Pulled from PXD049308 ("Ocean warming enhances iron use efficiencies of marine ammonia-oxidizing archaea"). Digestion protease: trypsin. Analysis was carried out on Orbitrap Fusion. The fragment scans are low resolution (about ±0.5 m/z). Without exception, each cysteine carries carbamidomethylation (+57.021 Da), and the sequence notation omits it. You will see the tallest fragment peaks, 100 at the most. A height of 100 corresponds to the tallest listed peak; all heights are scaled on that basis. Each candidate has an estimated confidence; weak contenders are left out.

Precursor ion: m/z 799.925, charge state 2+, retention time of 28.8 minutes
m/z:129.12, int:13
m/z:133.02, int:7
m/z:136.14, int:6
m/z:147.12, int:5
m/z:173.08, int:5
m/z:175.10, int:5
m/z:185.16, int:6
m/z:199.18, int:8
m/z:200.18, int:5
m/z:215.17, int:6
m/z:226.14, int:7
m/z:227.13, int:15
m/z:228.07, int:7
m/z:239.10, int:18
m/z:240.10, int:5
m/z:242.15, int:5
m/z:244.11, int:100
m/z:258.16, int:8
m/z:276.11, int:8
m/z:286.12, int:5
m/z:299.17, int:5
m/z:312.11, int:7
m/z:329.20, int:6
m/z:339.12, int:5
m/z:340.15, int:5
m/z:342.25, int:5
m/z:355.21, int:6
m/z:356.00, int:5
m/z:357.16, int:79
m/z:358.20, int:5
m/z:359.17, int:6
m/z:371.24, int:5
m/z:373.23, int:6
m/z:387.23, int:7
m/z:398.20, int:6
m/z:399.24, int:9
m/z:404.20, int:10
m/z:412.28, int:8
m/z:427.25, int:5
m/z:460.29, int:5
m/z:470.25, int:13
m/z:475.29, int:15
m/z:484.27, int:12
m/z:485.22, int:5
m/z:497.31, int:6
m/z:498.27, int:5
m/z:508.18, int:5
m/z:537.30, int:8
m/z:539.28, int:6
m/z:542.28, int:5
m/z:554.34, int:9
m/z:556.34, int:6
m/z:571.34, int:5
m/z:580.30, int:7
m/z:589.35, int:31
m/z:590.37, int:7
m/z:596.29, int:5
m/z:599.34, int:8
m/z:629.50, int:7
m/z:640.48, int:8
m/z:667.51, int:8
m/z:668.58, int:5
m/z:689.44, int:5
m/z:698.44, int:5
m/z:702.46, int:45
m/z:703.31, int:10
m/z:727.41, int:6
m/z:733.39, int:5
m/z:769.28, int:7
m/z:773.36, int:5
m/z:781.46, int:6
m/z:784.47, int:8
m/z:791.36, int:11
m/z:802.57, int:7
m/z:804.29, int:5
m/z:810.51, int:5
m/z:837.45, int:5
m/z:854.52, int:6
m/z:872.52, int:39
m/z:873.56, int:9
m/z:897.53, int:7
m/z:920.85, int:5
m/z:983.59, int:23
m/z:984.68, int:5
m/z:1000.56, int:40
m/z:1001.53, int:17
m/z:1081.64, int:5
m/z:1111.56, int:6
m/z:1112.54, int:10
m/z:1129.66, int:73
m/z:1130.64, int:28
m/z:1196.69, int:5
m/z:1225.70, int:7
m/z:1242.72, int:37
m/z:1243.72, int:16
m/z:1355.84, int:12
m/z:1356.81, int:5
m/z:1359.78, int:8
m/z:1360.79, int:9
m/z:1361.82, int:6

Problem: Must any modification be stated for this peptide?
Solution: No reportable modification.

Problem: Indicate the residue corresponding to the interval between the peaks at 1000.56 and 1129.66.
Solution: The residue matching the gap of 129.10 is glutamate (E), residue mass 129.04.

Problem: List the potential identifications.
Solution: DQLLEQAVINAQEK (very high)

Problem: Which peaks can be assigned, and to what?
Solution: {"147.12": "y1", "276.11": "y2", "404.20": "y3", "475.29": "y4", "589.35": "y5", "702.46": "y6", "872.52": "y8", "1000.56": "y9", "1129.66": "y10", "1242.72": "y11", "1355.84": "y12", "244.11": "b2", "357.16": "b3", "470.25": "b4", "599.34": "b5", "727.41": "b6", "897.53": "b8", "129.12": "y1-18", "258.16": "y2-18", "387.23": "y3-17", "784.47": "y7-17", "854.52": "y8-18", "983.59": "y9-17", "1111.56": "y10-18", "1112.54": "y10-17", "1225.70": "y11-17", "226.14": "b2-18", "227.13": "b2-17", "339.12": "b3-18", "340.15": "b3-17", "781.46": "b7-17", "329.20": "a3", "358.20": "b3 isotope", "590.37": "y5 isotope", "703.31": "y6 isotope", "873.56": "y8 isotope", "984.68": "y9-17 isotope", "1001.53": "y9 isotope", "1130.64": "y10 isotope", "1243.72": "y11 isotope", "1356.81": "y12 isotope"}

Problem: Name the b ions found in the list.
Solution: b2, b3, b4, b5, b6 and b8.